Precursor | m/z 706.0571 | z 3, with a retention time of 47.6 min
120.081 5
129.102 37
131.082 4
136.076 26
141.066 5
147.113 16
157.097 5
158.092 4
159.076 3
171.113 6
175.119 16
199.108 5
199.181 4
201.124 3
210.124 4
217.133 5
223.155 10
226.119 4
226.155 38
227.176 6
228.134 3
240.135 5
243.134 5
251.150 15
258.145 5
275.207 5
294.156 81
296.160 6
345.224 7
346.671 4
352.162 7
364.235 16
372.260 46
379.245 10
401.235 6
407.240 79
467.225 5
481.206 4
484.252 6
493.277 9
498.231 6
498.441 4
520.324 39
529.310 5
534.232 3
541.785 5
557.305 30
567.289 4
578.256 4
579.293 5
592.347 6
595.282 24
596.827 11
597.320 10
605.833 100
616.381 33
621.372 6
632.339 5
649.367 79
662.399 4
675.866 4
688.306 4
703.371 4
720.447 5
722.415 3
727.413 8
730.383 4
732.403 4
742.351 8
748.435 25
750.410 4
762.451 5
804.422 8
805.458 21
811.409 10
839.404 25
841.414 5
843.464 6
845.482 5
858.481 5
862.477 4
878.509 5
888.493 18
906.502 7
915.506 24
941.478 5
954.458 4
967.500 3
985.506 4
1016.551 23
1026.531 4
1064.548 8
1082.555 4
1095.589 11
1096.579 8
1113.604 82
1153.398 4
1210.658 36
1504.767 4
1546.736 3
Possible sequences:
  [+43.0058]-LHIIEVGTPPTGNQPFPKK	99%
PTMs: carbamylation on the N-terminus
Formula: C97H154N26O27
Theoretical neutral mass: 2115.1477 Da
Mass error: +0.8 ppm
Backbone bonds with an ion: 16 of 18
Source protein: Clathrin heavy chain 1 (CLTC, Q00610)
Protein positions: 228-246
Taxon: Homo sapiens
Precursor neutral mass: 2115.149 Da
Residues the ladder does not order: N13-Q14, P15-F16
Peak assignments: y11 2+ = 605.833, y10 = 1113.604, b2 = 294.156, b5 = 649.367, b3 = 407.240, y3 = 372.260, b4 = 520.324, internal-PK = 226.155, a1 = 129.102, y11 = 1210.658, y5 = 616.381, y10 2+ = 557.305, b6 = 748.435, internal-PPTGNQ = 595.282, y8 = 915.506, y9 = 1016.551, b7 = 805.458, b8-H2O = 888.493, y1 = 147.113, internal-HII = 364.235, internal-HI = 251.150, y10-H2O = 1095.589, y11-H2O 2+ = 596.827, a3 = 379.245, y11-NH3 2+ = 597.320, internal-HI-CO = 223.155, b9-H2O 2+ = 493.277, y6-NH3 = 727.413, y10-NH3 = 1096.579, b8 = 906.502, a5 = 621.372, internal-PTGNQ = 498.231, internal-II = 227.176, internal-TP-CO = 171.113, internal-TPP = 296.160, y2 = 275.207, internal-IE = 243.134, internal-PPTGN = 467.225, b1 = 157.097, a8 = 878.509, internal-VGT = 258.145, y7 = 858.481, imm F = 120.081, internal-VGT-H2O = 240.135, internal-TP = 199.108, internal-GT-H2O = 141.066, internal-GT-CO = 131.082, internal-II-CO = 199.181, internal-QP = 226.119, y13-H2O 2+ = 675.866, internal-GT = 159.076

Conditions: Sample: Homo sapiens. Sample details: clinical group: histologically normal; time: adult; material: natural killer cells; extract: basic reversed-phase peptide fractionation; method: basic reversed-phase fractionation, LTQ Orbitrap Elite; fraction: 17. enzyme=trypsin. MS/MS fragmentation: HCD.